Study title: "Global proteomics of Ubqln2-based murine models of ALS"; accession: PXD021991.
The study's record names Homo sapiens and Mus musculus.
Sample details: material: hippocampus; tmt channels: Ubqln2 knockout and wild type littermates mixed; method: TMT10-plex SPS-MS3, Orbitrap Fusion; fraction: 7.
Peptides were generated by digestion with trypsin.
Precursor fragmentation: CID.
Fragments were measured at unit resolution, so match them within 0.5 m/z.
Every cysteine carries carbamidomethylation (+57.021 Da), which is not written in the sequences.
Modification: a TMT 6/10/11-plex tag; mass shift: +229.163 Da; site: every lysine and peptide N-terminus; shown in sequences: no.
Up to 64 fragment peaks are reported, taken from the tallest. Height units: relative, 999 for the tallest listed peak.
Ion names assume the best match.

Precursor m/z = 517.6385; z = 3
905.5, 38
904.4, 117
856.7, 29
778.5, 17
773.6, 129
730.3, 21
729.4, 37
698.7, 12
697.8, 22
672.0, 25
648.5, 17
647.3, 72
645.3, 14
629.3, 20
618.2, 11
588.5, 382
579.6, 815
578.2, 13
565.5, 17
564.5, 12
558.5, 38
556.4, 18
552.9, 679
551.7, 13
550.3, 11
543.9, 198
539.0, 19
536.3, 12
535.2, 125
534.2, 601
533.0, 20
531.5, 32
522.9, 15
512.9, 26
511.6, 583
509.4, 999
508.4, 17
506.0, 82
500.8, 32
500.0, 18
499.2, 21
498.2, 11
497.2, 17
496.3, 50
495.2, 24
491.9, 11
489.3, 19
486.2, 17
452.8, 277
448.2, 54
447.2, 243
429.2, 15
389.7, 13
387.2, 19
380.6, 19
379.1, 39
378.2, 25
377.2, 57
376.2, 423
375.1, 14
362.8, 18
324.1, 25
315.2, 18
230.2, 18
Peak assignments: 509.4 = b_7^2, 552.9 = b_8^2, 534.2 = y_3, 511.6 = p-18^3, 376.2 = y_1, 588.5 = b_9^2, 452.8 = b_6^2, 447.2 = y_2, 543.9 = b_8-18^2, 535.2 = y_3 isotope, 904.4 = b_6, 647.3 = y_4, 377.2 = y_1 isotope, 448.2 = y_2 isotope, 905.5 = b_6 isotope, 324.1 = y_4^2, 629.3 = y_4-18, 648.5 = y_4 isotope
Best candidate: QSLSQMLSAK [99%]
Modified residues: only the fixed ones
Precursor mass error: +2.1 ppm
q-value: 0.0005
Protein's organism: Mus musculus
Residues whose order the peaks leave open: Q1-M6